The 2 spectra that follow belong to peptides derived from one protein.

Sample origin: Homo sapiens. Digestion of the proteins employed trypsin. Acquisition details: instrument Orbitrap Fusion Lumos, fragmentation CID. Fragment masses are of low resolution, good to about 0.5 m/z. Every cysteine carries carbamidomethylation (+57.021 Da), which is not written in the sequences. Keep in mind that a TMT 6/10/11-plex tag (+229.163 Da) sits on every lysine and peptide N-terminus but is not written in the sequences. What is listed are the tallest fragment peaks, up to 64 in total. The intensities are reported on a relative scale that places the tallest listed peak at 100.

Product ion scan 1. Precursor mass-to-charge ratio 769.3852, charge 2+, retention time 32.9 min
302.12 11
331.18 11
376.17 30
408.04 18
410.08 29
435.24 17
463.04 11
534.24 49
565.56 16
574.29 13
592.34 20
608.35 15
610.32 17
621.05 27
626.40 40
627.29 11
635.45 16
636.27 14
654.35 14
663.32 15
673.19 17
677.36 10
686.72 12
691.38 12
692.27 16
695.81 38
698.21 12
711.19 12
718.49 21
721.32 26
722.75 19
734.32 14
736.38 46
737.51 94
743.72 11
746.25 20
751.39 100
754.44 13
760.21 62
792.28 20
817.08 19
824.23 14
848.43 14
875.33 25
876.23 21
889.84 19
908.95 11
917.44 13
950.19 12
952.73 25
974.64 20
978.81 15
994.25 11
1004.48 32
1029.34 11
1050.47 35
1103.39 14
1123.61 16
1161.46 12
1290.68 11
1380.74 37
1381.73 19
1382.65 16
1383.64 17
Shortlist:
* EEEEEEASK [99%]
Peak assignments: a1 331.18, y1 376.17, y3 534.24, y4 663.32, b4 746.25, parent-H2O^2+ 760.21, y5 792.28, b5 875.33, b6 1004.48, y7 1050.47, y8-H2O 1161.46

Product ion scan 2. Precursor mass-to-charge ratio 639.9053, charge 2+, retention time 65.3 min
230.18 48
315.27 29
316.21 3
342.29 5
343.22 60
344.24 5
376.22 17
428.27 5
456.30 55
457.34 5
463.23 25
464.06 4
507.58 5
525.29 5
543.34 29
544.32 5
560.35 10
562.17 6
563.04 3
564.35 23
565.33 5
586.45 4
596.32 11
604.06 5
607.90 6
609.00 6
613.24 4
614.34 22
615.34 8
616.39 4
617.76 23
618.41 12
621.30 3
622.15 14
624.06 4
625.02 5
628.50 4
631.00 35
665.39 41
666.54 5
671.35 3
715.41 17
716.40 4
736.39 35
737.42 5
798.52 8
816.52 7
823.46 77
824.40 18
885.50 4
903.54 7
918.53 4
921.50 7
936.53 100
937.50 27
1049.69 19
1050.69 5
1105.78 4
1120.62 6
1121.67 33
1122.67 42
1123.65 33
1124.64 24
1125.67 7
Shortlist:
* ILSATTSK [99%]
Peak assignments: a1 315.27, b1 343.22, y1 376.22, a2 428.27, b2 456.30, b2 isotope 457.34, y2 463.23, y2 isotope 464.06, b3-H2O 525.29, b3 543.34, b3 isotope 544.32, y3 564.35, y3 isotope 565.33, a4 586.45, b4-H2O 596.32, b4 614.34, b4 isotope 615.34, parent-H2O^2+ 631.00, y4 665.39, y4 isotope 666.54, b5 715.41, b5 isotope 716.40, y5 736.39, y5 isotope 737.42, b6-H2O 798.52, b6 816.52, y6 823.46, y6 isotope 824.40, b7-H2O 885.50, b7 903.54, y7-H2O 918.53, y7 936.53, y7 isotope 937.50

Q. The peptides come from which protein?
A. Alpha-internexin (INA, Q16352).

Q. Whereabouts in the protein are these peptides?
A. ILSATTSK (431-438), EEEEEEASK (449-457).

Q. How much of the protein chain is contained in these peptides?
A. A total of 17 of 499 residues (3%).